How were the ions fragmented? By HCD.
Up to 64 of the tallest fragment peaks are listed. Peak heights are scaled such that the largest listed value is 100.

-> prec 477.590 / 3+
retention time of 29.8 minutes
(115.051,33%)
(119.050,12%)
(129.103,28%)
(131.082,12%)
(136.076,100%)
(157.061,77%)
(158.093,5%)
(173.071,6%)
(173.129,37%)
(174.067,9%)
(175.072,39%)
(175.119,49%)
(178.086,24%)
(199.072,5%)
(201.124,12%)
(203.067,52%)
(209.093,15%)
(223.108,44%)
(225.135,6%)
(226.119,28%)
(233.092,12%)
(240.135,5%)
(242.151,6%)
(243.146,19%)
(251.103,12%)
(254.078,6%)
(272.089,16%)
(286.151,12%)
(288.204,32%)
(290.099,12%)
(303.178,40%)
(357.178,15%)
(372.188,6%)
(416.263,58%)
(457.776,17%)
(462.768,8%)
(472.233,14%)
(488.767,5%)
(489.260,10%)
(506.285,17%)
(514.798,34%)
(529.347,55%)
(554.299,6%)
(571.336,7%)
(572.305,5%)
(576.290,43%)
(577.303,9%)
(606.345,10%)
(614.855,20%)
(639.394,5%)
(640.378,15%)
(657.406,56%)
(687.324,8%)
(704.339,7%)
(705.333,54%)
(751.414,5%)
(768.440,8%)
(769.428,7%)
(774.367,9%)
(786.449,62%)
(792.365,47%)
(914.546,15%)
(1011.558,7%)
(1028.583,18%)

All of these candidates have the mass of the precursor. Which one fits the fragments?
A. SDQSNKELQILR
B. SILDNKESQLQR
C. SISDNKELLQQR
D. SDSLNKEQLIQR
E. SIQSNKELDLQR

Answer: D
Looking at matched b and y ions, we get 5 for A, 4 for B, 11 for C, 15 for D and 4 for E.

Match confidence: firm
Peak labels: y1 175.119, y2 303.178, y3 416.263, y4 529.347, y5 657.406, y6 786.449, y7 914.546, y7²⁺ 457.776, y8 1028.583, y8²⁺ 514.798, y9²⁺ 571.336, y10²⁺ 614.855, b2 203.067, b3 290.099, b7 774.367, y1-NH3 158.093, y2-NH3 286.151, y5-NH3 640.378, y6-H2O 768.440, y6-NH3 769.428, y8-NH3 1011.558, y8-NH3²⁺ 506.285, y10-NH3²⁺ 606.345, b3-H2O 272.089, a2 175.072, SL-CO internal 173.129, SL internal 201.124, QL internal 242.151, NK internal 243.146, NKE internal 372.188